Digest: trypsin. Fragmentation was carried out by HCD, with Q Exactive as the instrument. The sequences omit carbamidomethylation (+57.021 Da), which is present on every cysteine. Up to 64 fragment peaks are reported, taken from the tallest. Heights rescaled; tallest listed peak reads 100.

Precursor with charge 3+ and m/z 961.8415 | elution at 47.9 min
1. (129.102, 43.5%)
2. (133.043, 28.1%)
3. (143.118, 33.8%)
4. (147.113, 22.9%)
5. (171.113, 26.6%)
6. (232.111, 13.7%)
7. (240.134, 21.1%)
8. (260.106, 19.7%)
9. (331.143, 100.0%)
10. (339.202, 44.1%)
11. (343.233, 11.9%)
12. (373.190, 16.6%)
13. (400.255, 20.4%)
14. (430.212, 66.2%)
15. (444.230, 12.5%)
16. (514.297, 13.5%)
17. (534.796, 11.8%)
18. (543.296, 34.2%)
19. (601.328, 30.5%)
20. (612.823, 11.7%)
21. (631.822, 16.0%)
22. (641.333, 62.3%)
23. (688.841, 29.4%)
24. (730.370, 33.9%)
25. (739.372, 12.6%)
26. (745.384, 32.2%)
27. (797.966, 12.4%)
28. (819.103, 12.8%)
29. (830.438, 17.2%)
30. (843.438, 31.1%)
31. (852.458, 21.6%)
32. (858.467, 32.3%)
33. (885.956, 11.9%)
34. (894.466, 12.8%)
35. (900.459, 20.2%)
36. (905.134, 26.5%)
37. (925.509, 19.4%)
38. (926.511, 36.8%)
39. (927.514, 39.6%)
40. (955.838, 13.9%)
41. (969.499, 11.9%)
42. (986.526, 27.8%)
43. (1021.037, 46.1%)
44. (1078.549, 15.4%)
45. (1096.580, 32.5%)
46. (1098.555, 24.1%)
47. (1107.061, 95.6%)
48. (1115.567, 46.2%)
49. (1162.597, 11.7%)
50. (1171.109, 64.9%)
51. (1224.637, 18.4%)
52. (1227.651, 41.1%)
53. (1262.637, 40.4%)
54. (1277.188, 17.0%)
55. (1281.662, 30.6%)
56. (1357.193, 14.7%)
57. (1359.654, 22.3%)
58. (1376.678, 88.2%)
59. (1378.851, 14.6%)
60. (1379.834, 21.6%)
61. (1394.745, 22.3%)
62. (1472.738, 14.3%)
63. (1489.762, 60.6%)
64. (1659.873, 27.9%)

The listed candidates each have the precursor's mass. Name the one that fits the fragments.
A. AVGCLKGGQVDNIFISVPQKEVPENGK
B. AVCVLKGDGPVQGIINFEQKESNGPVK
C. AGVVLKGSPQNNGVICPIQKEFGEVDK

Answer: B (AVCVLKGDGPVQGIINFEQKESNGPVK). b and y ions with a match: 8 for A, 37 for B and 1 for C.

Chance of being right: 0.99
Fragment ions: 129.102 -> y1-18 | 133.043 -> imm(C(cam)) | 143.118 -> a2 | 147.113 -> y1 | 171.113 -> b2 | 232.111 -> internal VC-28 | 260.106 -> internal VC | 331.143 -> b3 | 343.233 -> y3 | 373.190 -> internal CVL | 400.255 -> y4 | 430.212 -> b4 | 514.297 -> y5 | 543.296 -> b5 | 601.328 -> y6 | 612.823 -> b12(2+) | 631.822 -> y11(2+) | 641.333 -> b13(2+) | 688.841 -> y12(2+) | 730.370 -> y7 | 745.384 -> y13(2+) | 830.438 -> y15(2+) | 843.438 -> b8 | 858.467 -> y8 | 885.956 -> y16-17(2+) | 894.466 -> y16(2+) | 900.459 -> b9 | 905.134 -> y25(3+) | 955.838 -> prec-18(3+) | 969.499 -> y9-17 | 986.526 -> y9 | 1021.037 -> y19(2+) | 1078.549 -> y20(2+) | 1096.580 -> b11 | 1107.061 -> y21(2+) | 1115.567 -> y10 | 1162.597 -> y22-17(2+) | 1171.109 -> y22(2+) | 1224.637 -> b12 | 1227.651 -> y23(2+) | 1262.637 -> y11 | 1277.188 -> y24(2+) | 1281.662 -> b13 | 1357.193 -> y25(2+) | 1359.654 -> y12-17 | 1376.678 -> y12 | 1394.745 -> b14 | 1472.738 -> y13-17 | 1489.762 -> y13 | 1659.873 -> y15